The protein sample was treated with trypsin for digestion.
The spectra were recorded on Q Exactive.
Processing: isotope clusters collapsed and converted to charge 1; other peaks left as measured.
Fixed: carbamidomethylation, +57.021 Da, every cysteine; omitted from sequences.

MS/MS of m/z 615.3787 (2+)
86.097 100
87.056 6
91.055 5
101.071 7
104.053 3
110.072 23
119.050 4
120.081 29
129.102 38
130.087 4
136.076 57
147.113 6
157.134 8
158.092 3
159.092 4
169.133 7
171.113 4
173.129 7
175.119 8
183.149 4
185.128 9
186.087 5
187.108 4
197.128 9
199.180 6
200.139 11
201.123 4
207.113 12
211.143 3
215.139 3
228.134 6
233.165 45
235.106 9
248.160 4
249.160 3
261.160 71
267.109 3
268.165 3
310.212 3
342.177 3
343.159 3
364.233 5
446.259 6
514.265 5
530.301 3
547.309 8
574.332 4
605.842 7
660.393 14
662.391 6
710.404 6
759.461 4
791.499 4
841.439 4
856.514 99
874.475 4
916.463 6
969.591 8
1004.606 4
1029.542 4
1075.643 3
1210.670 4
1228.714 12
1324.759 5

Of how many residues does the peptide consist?
11 residues long.

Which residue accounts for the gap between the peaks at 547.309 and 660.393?
The distance between the peaks is 113.084, which fits the residue mass of leucine or isoleucine (L/I), 113.084.

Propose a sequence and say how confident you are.
- FLIPVLTGLEK, 99%

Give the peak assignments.
86.10 L/I immonium
120.08 F immonium
129.10 y1-H2O+
130.09 y1-NH3+
147.11 y1+
169.13 internal-PV-CO
171.11 internal-GL
183.15 internal-IP-CO
197.13 internal-PV
211.14 internal-IP
215.14 internal-LT
233.17 a2+
261.16 b2+
310.21 internal-IPV
446.26 y4+
547.31 y5+
660.39 y6+
759.46 y7+
856.51 y8+
969.59 y9+